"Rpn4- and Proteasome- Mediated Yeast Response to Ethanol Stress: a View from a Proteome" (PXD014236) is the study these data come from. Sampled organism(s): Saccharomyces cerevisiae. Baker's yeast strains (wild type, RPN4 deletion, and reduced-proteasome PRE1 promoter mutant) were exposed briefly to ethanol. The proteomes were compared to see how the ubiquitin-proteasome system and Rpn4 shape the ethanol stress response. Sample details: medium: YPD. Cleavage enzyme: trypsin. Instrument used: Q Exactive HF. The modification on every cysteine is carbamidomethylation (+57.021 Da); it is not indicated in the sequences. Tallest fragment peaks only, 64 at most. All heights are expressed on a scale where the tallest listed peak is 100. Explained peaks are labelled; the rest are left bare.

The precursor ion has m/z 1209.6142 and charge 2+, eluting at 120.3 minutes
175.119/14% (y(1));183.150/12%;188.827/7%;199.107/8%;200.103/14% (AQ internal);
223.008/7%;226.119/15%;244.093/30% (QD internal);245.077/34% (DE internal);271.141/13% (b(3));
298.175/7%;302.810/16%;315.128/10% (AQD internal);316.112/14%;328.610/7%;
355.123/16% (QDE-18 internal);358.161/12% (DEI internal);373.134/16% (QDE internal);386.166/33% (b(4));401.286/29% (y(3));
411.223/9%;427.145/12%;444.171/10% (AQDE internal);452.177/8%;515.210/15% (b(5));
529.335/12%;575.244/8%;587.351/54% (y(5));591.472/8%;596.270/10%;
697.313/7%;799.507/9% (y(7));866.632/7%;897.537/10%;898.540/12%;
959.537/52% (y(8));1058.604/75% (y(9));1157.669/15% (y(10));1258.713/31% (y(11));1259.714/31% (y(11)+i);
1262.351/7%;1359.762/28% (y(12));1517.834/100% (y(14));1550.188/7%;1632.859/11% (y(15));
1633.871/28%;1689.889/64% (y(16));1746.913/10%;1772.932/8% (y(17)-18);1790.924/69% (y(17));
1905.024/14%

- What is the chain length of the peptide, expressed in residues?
  Number of residues: 23.

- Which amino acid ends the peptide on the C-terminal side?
  R (arginine).

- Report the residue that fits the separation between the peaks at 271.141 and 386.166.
  They sit 115.025 apart, and that matches aspartate (D) (residue mass 115.027).

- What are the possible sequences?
  AAQDEITGDGTTTVVCLVGELLR
Probability correct: 99%
Lower-ranked matches: none found